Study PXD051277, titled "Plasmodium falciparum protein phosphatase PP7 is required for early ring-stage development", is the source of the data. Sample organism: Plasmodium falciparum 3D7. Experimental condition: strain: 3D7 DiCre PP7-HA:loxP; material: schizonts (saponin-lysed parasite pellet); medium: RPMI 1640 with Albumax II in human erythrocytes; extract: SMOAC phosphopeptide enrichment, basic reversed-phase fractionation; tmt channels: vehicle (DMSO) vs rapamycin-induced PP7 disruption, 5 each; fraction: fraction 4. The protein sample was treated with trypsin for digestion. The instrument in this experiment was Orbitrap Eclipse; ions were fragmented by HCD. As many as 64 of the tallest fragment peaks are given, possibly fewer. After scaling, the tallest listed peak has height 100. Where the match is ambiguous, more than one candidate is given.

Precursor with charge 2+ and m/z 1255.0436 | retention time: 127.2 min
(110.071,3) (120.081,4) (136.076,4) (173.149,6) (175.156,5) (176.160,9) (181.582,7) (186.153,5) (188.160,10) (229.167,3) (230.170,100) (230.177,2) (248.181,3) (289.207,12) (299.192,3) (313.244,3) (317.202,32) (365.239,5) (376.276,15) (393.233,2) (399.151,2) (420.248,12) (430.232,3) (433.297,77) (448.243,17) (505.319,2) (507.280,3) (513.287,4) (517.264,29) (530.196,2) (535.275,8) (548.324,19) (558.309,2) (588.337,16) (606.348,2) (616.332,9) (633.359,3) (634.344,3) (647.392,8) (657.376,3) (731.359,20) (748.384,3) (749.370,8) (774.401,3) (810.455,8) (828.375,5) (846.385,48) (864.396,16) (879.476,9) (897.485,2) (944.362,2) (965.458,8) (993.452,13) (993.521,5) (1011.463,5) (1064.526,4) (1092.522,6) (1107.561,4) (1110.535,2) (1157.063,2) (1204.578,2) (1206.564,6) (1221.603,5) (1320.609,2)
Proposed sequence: [+229.1629]-SMS[+79.9663]VDDFVNNNS[+79.9663]YVDGK[+229.1629] [very high, 98%]
Modified residues: a TMT 6/10/11-plex tag on the N-terminus, phosphorylation on S3, phosphorylation on S12 and a TMT 6/10/11-plex tag on K17; Elemental formula: C95[13C]8H161N23[15N]2O41P2S; Calculated mass: 2508.0687 Da; Mass error: +1.6 ppm; Protein match: Inner membrane complex protein 1f, putative (PF3D7_1351700, A0A5K1K988); Residues: 886-902; Protein's organism: Plasmodium falciparum; Residues the ladder does not order: S3-D6, F7-S12
Assigned peaks:
| m/z | ion |
|---|---|
| 120.081 | immonium F |
| 136.076 | immonium Y |
| 230.170 | whole tag |
| 289.207 | a1 |
| 317.202 | b1 |
| 376.276 | y1 |
| 420.248 | a2 |
| 430.232 | b2-H2O |
| 433.297 | y2 |
| 448.243 | b2 |
| 517.264 | b3-H3PO4 |
| 548.324 | y3 |
| 616.332 | b4-H3PO4 |
| 647.392 | y4 |
| 731.359 | b5-H3PO4 |
| 810.455 | y5 |
| 846.385 | b6-H3PO4 |
| 879.476 | y6-H3PO4 |
| 944.362 | b6 |
| 993.452 | b7-H3PO4 |
| 993.521 | y7-H3PO4 |
| 1092.522 | b8-H3PO4 |
| 1107.561 | y8-H3PO4 |
| 1206.564 | b9-H3PO4 |
| 1221.603 | y9-H3PO4 |
| 1320.609 | b10-H3PO4 |